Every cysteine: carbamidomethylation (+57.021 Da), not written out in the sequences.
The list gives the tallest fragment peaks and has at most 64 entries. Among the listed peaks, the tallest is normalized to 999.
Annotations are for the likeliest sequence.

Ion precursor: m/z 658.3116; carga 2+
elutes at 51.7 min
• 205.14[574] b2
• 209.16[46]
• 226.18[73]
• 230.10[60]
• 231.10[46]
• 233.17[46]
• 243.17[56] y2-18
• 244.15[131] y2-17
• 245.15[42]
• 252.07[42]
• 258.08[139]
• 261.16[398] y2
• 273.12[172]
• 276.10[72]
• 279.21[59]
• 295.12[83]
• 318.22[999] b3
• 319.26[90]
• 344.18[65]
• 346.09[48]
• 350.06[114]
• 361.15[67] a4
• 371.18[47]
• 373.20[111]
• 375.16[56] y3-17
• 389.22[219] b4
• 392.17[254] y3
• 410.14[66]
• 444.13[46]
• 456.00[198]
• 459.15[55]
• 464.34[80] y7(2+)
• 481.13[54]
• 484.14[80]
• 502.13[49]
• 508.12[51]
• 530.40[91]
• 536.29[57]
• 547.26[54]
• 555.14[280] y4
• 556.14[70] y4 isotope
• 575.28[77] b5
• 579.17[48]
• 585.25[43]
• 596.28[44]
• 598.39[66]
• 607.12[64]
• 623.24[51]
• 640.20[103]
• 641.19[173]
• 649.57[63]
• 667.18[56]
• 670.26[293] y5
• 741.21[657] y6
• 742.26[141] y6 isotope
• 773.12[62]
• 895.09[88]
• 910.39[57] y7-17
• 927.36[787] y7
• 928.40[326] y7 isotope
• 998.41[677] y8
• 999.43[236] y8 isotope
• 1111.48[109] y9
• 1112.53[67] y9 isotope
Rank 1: GFLAWADYMNK
Confidence: 0.99
Mods: none
Monoisotopic mass: 1314.6067 Da
Bond coverage: 8 of 10
From protein: Probable flavodoxin 1 (ykuN, O34737)
Location: 142-152
Species: Bacillus subtilis
Precursor neutral mass: 1314.609 Da
Order not fixed by the main ion series: G1-F2, N10-K11

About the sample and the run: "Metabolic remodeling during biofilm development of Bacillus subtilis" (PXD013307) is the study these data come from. The specimen is from Bacillus subtilis subsp. subtilis NCIB 3610 = ATCC 6051 = DSM 10. Sample conditions: strain: NCIB 3610; material: pellicle biofilm cells; time: 28 h. Enzyme used for proteolysis: trypsin. Fragment ions were generated by HCD. MS2 resolution: low (0.5 m/z tolerance).